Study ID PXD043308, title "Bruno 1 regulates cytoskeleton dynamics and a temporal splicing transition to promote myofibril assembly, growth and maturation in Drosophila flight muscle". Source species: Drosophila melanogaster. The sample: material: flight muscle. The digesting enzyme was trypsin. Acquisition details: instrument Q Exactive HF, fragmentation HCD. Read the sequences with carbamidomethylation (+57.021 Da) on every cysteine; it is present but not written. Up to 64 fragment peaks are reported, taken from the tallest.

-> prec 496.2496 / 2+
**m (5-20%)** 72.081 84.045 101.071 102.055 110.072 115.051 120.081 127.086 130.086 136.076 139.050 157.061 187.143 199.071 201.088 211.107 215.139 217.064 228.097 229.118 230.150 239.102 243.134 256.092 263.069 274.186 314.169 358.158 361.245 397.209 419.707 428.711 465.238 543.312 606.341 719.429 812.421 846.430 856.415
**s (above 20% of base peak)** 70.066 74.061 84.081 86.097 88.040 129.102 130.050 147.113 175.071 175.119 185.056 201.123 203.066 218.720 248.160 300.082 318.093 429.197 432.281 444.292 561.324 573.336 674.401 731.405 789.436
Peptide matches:
#1 DSDIEALTK (0.99)
Mods: none; Chemical formula: C41H70N10O18; Error: -2.3 ppm; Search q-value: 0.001; Protein's organism: Drosophila melanogaster; Precursor neutral mass: 990.485 Da
Peak assignments:
74.06: imm(T)
84.05: imm(E-H2O)
84.08: imm(K-NH3)
86.10: imm(L/I)
88.04: a1
102.06: imm(E)
129.10: y1-H2O
130.09: y1-NH3
147.11: y1
175.07: a2
185.06: b2-H2O
187.14: LT-CO internal
201.09: EA internal
201.12: DI-CO internal
203.07: b2
215.14: LT internal
229.12: DI internal
230.15: y2-H2O
243.13: IE internal
248.16: y2
300.08: b3-H2O
314.17: IEA internal
318.09: b3
358.16: DIE internal
361.25: y3
429.20: DIEA internal
432.28: y4
543.31: y5-H2O
561.32: y5
674.40: y6
789.44: y7